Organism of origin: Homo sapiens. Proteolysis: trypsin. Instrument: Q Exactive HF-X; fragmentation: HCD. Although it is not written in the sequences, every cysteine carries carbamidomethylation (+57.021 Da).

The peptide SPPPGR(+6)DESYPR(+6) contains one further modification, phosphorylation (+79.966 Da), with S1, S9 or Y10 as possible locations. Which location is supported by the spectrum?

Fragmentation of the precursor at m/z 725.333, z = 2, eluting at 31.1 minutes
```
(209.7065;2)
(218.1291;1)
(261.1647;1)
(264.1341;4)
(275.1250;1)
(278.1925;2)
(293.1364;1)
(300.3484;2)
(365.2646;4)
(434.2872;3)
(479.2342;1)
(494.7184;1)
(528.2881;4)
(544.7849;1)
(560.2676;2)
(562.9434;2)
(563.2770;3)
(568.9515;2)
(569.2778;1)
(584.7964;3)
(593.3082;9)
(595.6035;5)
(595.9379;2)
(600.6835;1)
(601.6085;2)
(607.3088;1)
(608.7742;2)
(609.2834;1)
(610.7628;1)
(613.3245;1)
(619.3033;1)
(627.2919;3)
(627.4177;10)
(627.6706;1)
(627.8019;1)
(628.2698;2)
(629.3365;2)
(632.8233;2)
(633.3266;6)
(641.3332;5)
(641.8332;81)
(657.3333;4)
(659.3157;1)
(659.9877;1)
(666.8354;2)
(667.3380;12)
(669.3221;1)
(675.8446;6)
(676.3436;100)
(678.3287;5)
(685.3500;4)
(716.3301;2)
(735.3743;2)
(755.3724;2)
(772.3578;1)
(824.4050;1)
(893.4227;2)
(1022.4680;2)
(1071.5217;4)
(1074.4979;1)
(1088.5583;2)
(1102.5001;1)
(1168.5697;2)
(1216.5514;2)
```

The modification lies on S1, hence S(ph)PPPGR(+6)DESYPR(+6). With the modification on S1 there is a fit to y10^2+ at 593.3082, y11^2+ at 641.8332 and y5 at 657.3333; with it on S9 there is not. The site that agrees with y10^2+ at 593.3082, y11^2+ at 641.8332 and y5 at 657.3333 is S1 and not Y10.

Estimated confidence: 99%
Peak annotations: 278.1925: y2; 528.2881: y4; 657.3333: y5; 772.3578: y6; 1088.5583: y9; 544.7849: y9^2+; 593.3082: y10^2+; 641.8332: y11^2+; 261.1647: y2-17; 1071.5217: y9-17; 1168.5697: y10-17; 584.7964: y10-17^2+; 632.8233: y11-18^2+; 633.3266: y11-17^2+; 264.1341: b3-98; 824.4050: b8-98; 1074.4979: b10-98; 676.3436: p-98^2+; 716.3301: p-18^2+